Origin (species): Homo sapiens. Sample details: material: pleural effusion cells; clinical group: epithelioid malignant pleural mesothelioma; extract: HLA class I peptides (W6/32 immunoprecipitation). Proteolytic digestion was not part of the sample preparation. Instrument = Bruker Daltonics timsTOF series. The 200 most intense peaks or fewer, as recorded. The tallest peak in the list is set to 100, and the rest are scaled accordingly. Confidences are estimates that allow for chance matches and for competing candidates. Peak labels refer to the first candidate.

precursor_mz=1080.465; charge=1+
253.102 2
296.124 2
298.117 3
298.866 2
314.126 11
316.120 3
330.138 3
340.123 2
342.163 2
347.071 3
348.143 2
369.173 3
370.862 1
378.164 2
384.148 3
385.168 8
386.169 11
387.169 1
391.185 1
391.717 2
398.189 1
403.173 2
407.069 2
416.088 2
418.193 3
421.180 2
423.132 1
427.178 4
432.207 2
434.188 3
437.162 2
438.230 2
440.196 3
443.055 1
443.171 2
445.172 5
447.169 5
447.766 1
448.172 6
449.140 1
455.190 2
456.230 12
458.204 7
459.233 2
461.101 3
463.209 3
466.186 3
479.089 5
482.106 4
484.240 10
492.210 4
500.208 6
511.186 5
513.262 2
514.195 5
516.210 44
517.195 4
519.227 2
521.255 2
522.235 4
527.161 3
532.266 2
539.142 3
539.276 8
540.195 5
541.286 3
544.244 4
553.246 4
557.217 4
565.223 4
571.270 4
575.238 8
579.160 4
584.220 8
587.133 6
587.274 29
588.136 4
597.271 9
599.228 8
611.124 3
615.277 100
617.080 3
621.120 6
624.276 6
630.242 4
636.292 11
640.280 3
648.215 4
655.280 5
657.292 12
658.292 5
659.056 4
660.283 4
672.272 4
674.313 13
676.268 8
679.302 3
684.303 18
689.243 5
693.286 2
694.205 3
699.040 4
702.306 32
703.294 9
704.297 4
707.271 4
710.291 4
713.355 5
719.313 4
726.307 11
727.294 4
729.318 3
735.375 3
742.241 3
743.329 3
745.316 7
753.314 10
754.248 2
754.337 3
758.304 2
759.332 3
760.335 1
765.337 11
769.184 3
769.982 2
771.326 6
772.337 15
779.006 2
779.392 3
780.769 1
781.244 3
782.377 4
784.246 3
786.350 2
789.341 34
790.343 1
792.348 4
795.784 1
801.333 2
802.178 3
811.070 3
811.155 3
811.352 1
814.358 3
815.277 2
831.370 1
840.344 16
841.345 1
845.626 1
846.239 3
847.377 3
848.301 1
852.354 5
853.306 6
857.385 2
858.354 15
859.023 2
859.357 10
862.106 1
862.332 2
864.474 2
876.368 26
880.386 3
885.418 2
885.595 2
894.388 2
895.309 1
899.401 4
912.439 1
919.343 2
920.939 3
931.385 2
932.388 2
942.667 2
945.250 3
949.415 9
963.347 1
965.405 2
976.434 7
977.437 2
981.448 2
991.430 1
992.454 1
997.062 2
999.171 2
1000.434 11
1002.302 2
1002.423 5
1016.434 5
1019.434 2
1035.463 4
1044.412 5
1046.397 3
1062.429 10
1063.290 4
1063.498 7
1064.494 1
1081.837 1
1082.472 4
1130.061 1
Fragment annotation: y4 466.186, y6 +AV 636.292, y7 +E 765.337, y8 +S 852.354, y9 +P 949.415, b4 445.172, b5 +A 516.210, b6 +V 615.277, b7 +S 702.306, b8 +S 789.341, b9 +S 876.368, y4-H2O 448.172, b6-H2O 597.271, b7-H2O 684.303, b8-H2O 771.326, b9-H2O 858.354, a6 587.274, a7 674.313, precursor-H2O 1062.429, int. PSE-H2O 296.124, int. PSE 314.126, int. PSEA 385.168, int. PSEAV 484.240, int. PSEAVS 571.270, b8 isotope 790.343, b9-H2O isotope 859.357
Likeliest peptide: MPSEAVSSSW [0.99]
Modified residues: none | Elemental formula: C46H69N11O17S | Calculated monoisotopic mass: 1079.4594 Da | Backbone bonds with an ion: 9 of 9 | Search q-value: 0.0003 | From protein: TOG array regulator of axonemal microtubules protein 1 (TOGARAM1, Q9Y4F4) | Residues: 73-82 | Residues whose order the peaks leave open: none